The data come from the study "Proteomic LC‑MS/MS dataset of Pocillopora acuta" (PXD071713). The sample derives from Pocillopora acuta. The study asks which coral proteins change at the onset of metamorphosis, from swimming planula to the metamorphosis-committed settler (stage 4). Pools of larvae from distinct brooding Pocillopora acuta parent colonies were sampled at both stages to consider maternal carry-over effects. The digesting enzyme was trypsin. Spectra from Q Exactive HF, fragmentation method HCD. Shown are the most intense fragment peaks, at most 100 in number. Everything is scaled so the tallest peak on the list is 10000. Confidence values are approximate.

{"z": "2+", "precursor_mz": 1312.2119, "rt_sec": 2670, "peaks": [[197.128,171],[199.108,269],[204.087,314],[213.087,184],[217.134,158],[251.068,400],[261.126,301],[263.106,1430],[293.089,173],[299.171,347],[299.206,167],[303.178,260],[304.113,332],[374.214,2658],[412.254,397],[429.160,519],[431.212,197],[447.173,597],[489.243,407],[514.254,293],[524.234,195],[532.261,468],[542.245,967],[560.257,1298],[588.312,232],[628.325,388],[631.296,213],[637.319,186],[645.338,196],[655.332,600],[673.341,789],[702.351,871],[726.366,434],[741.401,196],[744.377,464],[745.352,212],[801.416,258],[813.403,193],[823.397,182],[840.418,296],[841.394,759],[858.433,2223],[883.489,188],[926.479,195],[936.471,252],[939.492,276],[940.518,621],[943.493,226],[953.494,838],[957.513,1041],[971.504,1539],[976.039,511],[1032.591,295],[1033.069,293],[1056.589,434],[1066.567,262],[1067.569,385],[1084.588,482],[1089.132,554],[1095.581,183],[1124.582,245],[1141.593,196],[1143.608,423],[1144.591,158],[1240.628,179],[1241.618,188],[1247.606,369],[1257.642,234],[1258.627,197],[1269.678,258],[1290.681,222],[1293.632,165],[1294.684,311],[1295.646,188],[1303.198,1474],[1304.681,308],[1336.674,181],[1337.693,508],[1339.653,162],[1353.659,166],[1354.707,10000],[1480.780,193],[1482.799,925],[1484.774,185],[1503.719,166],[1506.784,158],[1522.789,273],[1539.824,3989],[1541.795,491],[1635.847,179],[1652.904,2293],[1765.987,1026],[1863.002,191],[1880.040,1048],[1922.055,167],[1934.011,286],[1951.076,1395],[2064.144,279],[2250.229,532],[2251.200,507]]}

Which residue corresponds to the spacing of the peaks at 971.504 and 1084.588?
A residue mass of 113.084, that of leucine or isoleucine (L/I), matches the observed gap of 113.084.

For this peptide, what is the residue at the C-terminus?
That is arginine (R).

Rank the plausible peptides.
1) ETTDLIANLLGKPNSVVGVNVDAGAR - 99%

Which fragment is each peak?
303.178 y3, 374.214 y4, 489.243 y5, 588.312 y6, 702.351 y7, 801.416 y8, 957.513 y10, 1056.589 y11, 1143.608 y12, 1257.642 y13, 1354.707 y14, 1482.799 y15, 1539.824 y16, 1652.904 y17, 1880.040 y19, 940.518 y19 2+, 1951.076 y20, 976.039 y20 2+, 2064.144 y21, 1032.591 y21 2+, 1089.132 y22 2+, 447.173 b4, 560.257 b5, 673.341 b6, 744.377 b7, 858.433 b8, 971.504 b9, 1084.588 b10, 1141.593 b11, 1480.780 b14, 1765.987 b17, 883.489 b17 2+, 1922.055 b19, 2250.229 b22, 939.492 y10-H2O, 1240.628 y13-NH3, 1337.693 y14-NH3, 1522.789 y16-NH3, 1863.002 y19-NH3, 213.087 b2-H2O, 429.160 b4-H2O, 542.245 b5-H2O, 655.332 b6-H2O, 726.366 b7-H2O, 840.418 b8-H2O, 841.394 b8-NH3, 953.494 b9-H2O, 1066.567 b10-H2O, 1067.569 b10-NH3, 1124.582 b11-NH3, 532.261 a5, 1303.198 parent-H2O 2+, 299.171 int. IAN, 299.206 int. LGK, 412.254 int. LIAN, 431.212 int. TTDL

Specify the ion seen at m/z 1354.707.
The ion y14 gives the peak at m/z 1354.707; it corresponds to the last 14 residues (PNSVVGVNVDAGAR), charge 1+.

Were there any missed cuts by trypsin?
Zero missed sites.